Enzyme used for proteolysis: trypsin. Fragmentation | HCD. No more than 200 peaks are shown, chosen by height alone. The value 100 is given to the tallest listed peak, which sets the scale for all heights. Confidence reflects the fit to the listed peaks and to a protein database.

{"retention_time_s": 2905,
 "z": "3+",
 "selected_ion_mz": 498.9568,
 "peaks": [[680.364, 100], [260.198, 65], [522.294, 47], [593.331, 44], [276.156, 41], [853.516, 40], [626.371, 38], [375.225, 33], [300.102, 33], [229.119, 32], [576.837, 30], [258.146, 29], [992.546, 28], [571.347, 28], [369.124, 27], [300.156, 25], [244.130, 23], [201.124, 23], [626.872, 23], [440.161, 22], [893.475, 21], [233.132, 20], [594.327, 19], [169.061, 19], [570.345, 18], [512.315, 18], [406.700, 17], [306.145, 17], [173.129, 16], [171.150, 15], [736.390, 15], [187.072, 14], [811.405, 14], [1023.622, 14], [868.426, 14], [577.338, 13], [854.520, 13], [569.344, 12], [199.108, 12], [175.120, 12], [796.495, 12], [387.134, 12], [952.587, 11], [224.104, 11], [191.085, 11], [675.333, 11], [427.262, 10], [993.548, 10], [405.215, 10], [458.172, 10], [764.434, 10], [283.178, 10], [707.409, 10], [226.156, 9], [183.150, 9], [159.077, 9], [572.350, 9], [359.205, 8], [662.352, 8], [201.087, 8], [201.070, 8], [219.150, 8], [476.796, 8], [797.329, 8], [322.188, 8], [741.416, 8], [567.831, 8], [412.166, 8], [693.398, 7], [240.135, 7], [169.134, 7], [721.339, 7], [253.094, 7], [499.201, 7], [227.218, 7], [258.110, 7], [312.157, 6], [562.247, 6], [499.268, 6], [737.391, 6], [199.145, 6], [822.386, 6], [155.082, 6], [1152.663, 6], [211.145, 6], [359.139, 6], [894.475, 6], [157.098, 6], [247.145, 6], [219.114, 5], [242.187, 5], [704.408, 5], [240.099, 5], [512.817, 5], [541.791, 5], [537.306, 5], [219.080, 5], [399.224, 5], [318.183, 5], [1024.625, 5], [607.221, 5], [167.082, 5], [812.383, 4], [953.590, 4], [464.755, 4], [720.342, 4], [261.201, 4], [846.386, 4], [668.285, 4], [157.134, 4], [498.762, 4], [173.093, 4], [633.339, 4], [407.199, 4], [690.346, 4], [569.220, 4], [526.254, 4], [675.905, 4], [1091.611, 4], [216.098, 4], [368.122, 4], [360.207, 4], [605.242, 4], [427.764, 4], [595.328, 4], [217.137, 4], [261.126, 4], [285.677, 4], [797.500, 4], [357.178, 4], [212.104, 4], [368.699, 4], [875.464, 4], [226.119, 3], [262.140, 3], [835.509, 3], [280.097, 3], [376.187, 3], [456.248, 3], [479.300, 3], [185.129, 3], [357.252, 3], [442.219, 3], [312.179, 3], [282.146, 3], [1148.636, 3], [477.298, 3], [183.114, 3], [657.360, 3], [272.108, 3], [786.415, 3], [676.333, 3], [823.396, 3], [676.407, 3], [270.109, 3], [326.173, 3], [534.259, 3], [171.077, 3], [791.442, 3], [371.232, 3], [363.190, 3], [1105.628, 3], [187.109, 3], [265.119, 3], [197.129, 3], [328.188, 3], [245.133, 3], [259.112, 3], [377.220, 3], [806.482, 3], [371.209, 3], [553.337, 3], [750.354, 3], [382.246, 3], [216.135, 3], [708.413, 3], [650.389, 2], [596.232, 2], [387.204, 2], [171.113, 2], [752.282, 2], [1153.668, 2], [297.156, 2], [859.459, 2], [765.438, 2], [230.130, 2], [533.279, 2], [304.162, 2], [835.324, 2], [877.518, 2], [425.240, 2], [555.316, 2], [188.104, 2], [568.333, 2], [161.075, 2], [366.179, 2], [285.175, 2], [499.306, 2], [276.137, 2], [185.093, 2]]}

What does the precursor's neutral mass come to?
From (m/z − 1.00728) × 3 we get 1493.849 Da.

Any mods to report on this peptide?
No modifications to list.

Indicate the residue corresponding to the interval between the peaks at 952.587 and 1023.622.
A difference of 71.035 is observed; it matches alanine (A), residue mass 71.037.

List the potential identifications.
SGVVEAVGPKPVDLK
Conf.: confident

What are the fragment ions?
260.20 y2, 375.23 y3, 571.35 y5, 796.50 y7, 853.52 y8, 427.26 y8(2+), 952.59 y9, 476.80 y9(2+), 1023.62 y10, 512.32 y10(2+), 1152.66 y11, 576.84 y11(2+), 626.37 y12(2+), 675.91 y13(2+), 244.13 b3, 242.19 y2-18, 553.34 y5-18, 835.51 y8-18, 567.83 y11-18(2+), 226.12 b3-18, 216.14 a3, 282.15 int VEA-18, 283.18 int GPK, 300.16 int VEA, 312.16 int PVD, 328.19 int VVE, 357.18 int EAVG, 382.25 int VGPK, 399.22 int VVEA, 425.24 int PVDL, 537.31 int PKPVD, 650.39 int PKPVDL, 245.13 b3 13C, 261.20 y2 13C, 427.76 y8(2+) 13C, 477.30 y9(2+) 13C, 512.82 y10(2+) 13C, 568.33 y11-18(2+) 13C, 572.35 y5 13C, 577.34 y11(2+) 13C, 626.87 y12(2+) 13C, 676.41 y13(2+) 13C, 797.50 y7 13C, 854.52 y8 13C, 953.59 y9 13C, 1024.63 y10 13C, 1153.67 y11 13C

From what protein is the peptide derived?
FLJ10613-like (gnl3l, Q7SZX9), residues 501 to 515.

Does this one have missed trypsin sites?
Zero missed sites.